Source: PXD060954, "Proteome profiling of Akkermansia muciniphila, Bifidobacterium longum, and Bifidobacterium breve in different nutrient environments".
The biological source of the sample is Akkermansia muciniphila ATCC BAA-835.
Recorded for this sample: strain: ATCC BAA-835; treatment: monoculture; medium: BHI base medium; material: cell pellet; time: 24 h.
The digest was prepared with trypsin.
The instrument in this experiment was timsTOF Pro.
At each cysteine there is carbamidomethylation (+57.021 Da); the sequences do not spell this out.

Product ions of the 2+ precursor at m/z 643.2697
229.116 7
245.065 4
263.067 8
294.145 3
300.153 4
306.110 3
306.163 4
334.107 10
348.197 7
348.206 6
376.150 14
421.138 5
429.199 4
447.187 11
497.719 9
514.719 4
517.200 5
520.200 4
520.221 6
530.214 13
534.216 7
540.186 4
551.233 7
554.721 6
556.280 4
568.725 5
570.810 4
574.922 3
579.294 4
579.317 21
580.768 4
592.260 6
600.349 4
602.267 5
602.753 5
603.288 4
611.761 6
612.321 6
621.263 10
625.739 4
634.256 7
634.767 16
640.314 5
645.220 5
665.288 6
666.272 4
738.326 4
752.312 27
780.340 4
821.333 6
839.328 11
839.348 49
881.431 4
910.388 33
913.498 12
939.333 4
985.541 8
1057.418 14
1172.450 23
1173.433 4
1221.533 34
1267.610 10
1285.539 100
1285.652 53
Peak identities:
ion	m/z
b2	229.12
internal-M(ox)AS	306.11
y2	306.16
internal-DM(ox)A	334.11
b3	376.15
internal-DM(ox)AS	421.14
b4	447.19
y9-H2O++	520.20
b5	534.22
y4	551.23
b6	621.26
precursor-H2O++	634.26
precursor-NH3++	634.77
y5	665.29
y6	752.31
y7-H2O	821.33
y7	839.35
y8	910.39
y9	1057.42
y10	1172.45
Proposed peptide: IDM(ox)ASSNMNMR - 0.99
Modified residues: oxidation on M3
Mass error: -1.0 ppm
Intensity explained: 38%
Bond coverage: 8 of 10
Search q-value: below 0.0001
Precursor neutral mass: 1284.525 Da